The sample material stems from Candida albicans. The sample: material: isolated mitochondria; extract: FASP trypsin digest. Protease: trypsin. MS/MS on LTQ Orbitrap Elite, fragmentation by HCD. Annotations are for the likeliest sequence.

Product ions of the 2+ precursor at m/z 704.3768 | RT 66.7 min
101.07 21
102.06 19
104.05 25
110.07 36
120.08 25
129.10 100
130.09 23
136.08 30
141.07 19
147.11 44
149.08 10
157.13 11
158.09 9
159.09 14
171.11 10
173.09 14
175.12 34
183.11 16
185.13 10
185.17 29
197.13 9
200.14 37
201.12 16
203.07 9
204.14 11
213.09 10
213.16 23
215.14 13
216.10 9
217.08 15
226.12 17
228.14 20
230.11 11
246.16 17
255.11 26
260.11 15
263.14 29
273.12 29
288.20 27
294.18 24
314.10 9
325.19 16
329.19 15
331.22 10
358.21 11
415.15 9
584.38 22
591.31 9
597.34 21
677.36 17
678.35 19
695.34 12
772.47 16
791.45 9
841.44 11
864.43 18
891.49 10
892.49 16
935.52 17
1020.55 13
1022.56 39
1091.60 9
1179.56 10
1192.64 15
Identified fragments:
| m/z | ion |
|---|---|
| 147.11 | y1+ +K |
| 584.38 | y5+ |
| 772.47 | y7+ +TS |
| 935.52 | y8+ +Y |
| 1022.56 | y9+ +S |
| 273.12 | b3+ +GTN |
| 129.10 | y1-H2O+ |
| 130.09 | y1-NH3+ |
| 141.07 | b2-H2O+ |
| 255.11 | b3-H2O+ |
| 325.19 | internal-PQV |
| 101.07 | immonium Q |
| 136.08 | immonium Y |
Peptide candidates:
  GTNISYTSPQVLK: fairly high
Calculated monoisotopic mass: 1406.7405 Da
Mass error: -1.1 ppm
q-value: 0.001
Protein: Exocyst complex component SEC5 (SEC5, A0A1D8PQC5)
Neutral mass: 1406.739 Da